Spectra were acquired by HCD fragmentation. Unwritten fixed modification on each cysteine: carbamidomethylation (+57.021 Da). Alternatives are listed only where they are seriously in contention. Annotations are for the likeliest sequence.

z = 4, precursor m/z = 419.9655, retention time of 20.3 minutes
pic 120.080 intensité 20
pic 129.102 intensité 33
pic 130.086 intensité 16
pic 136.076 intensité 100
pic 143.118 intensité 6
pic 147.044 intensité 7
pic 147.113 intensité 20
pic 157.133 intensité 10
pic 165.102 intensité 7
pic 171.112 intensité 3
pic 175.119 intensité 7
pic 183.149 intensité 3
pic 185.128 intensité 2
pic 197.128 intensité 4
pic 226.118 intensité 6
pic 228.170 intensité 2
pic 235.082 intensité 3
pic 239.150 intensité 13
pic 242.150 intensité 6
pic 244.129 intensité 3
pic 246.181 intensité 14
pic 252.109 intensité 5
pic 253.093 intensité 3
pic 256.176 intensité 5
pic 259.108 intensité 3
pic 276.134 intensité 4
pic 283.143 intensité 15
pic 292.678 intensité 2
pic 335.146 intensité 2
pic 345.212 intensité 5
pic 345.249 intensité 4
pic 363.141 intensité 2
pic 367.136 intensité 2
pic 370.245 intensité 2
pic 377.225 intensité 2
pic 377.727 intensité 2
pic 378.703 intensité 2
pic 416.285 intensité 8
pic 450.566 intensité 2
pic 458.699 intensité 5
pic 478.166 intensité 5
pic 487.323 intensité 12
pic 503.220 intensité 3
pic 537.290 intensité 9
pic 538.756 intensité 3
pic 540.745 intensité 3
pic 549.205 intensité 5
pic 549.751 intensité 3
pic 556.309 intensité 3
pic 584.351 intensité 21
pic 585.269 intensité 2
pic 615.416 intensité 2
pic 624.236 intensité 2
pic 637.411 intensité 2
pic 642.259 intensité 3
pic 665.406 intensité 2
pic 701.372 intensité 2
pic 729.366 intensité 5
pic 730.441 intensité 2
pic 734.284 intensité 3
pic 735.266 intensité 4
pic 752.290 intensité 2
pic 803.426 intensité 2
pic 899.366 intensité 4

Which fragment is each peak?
{"y1 +K": 147.113, "y2 +V": 246.181, "y3 +V": 345.249, "y4 +A": 416.285, "y5 +A": 487.323, "y6 +K": 615.416, "y7 +D": 730.441, "y1-H2O": 129.102, "y1-NH3": 130.086, "y2-H2O": 228.170, "a2": 283.143, "internal AV-CO": 143.118, "internal AV": 171.112, "internal AAV": 242.150, "internal DK": 244.129, "internal NH": 252.109, "internal HD": 253.093, "internal FQ": 276.134, "internal NHD": 367.136, "internal KAAV": 370.245, "F immonium": 120.080, "Y immonium": 136.076}

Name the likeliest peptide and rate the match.
1) YFQNHDAADKAAVVK 99%

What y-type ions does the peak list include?
y1, y2, y3, y4, y5, y6 and y7.

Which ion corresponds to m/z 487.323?
m/z 487.323: y5, the last 5 residues (AAVVK), charge 1+.

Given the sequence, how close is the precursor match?
A theoretical m/z of 419.9652 puts the error at +0.6 ppm.

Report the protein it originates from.
Heterogeneous nuclear ribonucleoprotein A0 (HNRNPA0, Q13151), residues 145 to 159.